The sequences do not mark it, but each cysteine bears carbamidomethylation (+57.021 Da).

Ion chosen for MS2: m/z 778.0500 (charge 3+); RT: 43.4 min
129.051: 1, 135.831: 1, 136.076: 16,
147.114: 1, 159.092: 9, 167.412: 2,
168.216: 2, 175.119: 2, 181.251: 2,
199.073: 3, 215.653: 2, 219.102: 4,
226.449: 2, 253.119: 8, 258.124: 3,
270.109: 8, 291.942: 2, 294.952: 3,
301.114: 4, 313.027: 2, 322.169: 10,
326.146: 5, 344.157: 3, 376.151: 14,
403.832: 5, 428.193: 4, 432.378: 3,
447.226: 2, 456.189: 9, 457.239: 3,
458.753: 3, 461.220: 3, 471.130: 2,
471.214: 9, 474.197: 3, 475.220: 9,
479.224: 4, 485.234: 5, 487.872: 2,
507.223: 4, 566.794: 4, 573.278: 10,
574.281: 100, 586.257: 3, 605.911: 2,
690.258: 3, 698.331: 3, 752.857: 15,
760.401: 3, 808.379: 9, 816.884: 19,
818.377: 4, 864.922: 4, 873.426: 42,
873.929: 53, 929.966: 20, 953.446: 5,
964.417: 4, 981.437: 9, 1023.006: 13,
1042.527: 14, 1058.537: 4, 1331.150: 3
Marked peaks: 175.119 = y1, 760.401 = y7, 458.753 = y8^2, 566.794 = y10^2, 752.857 = y13^2, 816.884 = y14^2, 873.426 = y15^2, 929.966 = y16^2, 1023.006 = y17^2, 1058.537 = y18^2, 474.197 = b4, 808.379 = y14-NH3^2, 864.922 = y15-NH3^2, 199.073 = b2-H2O, 270.109 = b3-H2O, 456.189 = b4-H2O, 159.092 = imm W, 873.929 = y15^2 iso1
Call: ESAWILQQEDTDRPSISSNR (very strong)
Mass error: +8.2 ppm
Matched intensity: 43%
Bond coverage: 10 of 19
Protein: Poly(A) RNA polymerase, mitochondrial (MTPAP, Q9NVV4)
Protein's organism: Homo sapiens
Precursor neutral mass: 2331.128 Da

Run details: The sample was obtained from Homo sapiens. Digestion was done with trypsin. Peptides were fragmented with HCD.